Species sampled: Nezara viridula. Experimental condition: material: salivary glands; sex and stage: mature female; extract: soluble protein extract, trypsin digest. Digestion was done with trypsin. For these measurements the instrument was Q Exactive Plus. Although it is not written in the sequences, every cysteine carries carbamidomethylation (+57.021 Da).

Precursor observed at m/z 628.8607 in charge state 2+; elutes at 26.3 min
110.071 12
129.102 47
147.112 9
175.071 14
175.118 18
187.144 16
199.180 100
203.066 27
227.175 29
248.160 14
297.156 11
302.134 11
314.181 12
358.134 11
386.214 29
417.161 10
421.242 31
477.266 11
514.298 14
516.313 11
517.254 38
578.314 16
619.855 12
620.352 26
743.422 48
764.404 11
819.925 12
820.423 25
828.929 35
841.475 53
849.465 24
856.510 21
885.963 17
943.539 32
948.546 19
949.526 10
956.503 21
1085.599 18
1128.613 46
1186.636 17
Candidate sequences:
1. KGQSLIIMPNR, 99%
Modifications: none
Calculated monoisotopic mass: 1255.7071 Da
Bonds covered: 7 of 10
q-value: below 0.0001
Organism: Nezara viridula
Precursor neutral mass: 1255.707 Da
Stretches of unproven order: G2-Q3, P9-N10
Assigned peaks: y1 at 175.118, y3 at 386.214, y4 at 517.254, y6 at 743.422, y7 at 856.510, y8 at 943.539, y10 at 1128.613, b3 at 314.181, b5 at 514.298, b3-17 at 297.156, prec-18^2+ at 619.855, prec-17^2+ at 620.352
Probable second peptide in the scan: SDVDPDLINAAK (2+, m/z 629.32): y1 at 147.112, b2 at 203.066, b3 at 302.134, b4 at 417.161, y5 at 516.313, y8 at 841.475, y9 at 956.503